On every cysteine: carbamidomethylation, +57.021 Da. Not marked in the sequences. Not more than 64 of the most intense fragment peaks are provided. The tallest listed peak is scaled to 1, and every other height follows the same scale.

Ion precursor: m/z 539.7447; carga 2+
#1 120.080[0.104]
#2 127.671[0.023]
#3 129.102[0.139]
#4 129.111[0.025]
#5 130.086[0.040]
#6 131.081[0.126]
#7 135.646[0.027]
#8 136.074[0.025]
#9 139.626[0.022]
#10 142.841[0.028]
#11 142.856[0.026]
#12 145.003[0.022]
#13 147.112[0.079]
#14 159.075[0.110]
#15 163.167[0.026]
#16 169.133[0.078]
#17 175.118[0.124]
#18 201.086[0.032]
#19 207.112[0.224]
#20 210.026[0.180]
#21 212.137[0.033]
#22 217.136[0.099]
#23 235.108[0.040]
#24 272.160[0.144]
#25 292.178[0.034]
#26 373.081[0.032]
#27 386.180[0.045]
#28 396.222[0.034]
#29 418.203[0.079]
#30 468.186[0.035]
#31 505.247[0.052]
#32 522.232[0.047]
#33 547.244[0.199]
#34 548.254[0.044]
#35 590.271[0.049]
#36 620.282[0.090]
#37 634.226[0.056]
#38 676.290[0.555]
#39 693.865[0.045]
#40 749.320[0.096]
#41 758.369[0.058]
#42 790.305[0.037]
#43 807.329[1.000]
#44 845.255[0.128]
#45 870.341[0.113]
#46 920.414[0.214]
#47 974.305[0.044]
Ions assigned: 175.118 (y1+ +R); 418.203 (y3+ +NE); 547.244 (y4+ +E); 676.290 (y5+ +E); 807.329 (y6+ +M); 920.414 (y7+ +I); 159.075 (b2+ +SA); 272.160 (b3+ +I); 790.305 (y6-NH3+); 131.081 (a2+)
Potential peptides:
  SAIMEENER	near certain, 99%
Modifications: none; Elemental formula: C42H71N13O18S; Theoretical neutral mass: 1077.4761 Da; Error: -1.1 ppm; Bond coverage: 6 of 8; Measured neutral mass: 1077.475 Da; Residues the ladder does not order: S1-A2, N7-E8

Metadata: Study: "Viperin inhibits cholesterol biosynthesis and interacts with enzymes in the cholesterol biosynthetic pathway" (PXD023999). The sample material stems from Homo sapiens. Conditions of this sample: strain: HEK293T; material: cells; genotype: 3x-FLAG empty vector; treatment: anti-FLAG pull-down; extract: anti-FLAG immunoprecipitation. The protein sample was treated with trypsin for digestion. Fragmentation: HCD; instrument: Orbitrap Fusion.